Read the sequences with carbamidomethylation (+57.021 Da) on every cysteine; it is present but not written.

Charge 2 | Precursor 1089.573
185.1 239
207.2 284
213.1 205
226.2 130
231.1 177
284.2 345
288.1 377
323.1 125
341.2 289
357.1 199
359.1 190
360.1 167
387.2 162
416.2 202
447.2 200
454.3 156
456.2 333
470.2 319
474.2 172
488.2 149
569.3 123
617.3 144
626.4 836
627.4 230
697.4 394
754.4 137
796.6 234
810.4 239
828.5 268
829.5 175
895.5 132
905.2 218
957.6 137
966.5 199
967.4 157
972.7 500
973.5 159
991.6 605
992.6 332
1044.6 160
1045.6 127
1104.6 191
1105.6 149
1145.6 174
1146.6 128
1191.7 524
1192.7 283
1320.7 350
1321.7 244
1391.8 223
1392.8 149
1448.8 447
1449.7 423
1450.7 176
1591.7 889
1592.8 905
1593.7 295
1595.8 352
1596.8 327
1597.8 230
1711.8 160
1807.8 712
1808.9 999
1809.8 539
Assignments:
y1 +R[Label:13C(6)15N(4)]: 185.1
y2 +V: 284.2
y3 +G: 341.2
y4 +L: 454.3
y8: 828.5
y9 +Y: 991.6
y10 +I: 1104.6
y11 +S: 1191.7
y12 +E: 1320.7
y13 +A: 1391.8
y14 +G: 1448.8
y15 +F: 1595.8
y17 +PD: 1807.8
y18++ +K[Label:13C(6)15N(2)]: 972.7
y3-H2O: 323.1
y6-NH3: 697.4
y7-NH3: 754.4
y8-H2O: 810.4
y17-H2O++: 895.5
a2: 207.2
y8 isotope: 829.5
y9 isotope: 992.6
y10 isotope: 1105.6
y11 isotope: 1192.7
y12 isotope: 1321.7
y13 isotope: 1392.8
y14 isotope: 1449.7
y15 isotope: 1596.8
Candidate sequences:
#1 SFK[Label:13C(6)15N(2)]PDFGAESIYGGFLLGVR[Label:13C(6)15N(4)] 99%
Monoisotopic mass: 2177.1276 Da | Bond coverage: 14 of 19 | Species: Homo sapiens | Neutral mass: 2177.131 Da | Order not fixed by the main ion series: S1-F2, P4-D5, G13-L16

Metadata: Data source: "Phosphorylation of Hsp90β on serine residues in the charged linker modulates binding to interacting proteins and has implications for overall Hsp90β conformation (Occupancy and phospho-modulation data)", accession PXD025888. Taxon: Homo sapiens. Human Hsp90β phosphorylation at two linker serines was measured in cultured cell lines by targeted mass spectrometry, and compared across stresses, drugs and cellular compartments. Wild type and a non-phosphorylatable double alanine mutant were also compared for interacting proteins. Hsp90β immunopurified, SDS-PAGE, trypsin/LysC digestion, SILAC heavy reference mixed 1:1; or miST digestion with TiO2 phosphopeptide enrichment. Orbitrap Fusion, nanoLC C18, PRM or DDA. Spectra from Orbitrap Fusion. Fragment m/z values are accurate only to about 0.5.